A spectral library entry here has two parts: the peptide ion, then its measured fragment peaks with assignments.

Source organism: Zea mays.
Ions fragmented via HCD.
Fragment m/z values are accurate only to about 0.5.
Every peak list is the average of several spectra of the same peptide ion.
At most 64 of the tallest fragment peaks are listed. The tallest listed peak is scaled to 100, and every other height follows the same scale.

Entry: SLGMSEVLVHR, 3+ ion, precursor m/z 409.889
(143.1, 4),(156.2, 3),(161.1, 16),(173.2, 100) (a2),(189.1, 17)
(249.2, 4),(258.2, 9) (b3),(261.3, 3),(278.1, 3),(371.3, 2) (b4-H2O)
(387.3, 5),(429.3, 3),(476.4, 3) (b5),(485.4, 5),(524.4, 37) (y4)
(525.4, 7) (y4 isotope),(559.5, 2),(560.5, 3),(598.5, 2),(623.5, 27) (y5)
(752.5, 13) (y6),(821.6, 3) (y7-H2O),(839.5, 34) (y7),(840.5, 9) (y7 isotope)
Est. probability: 99%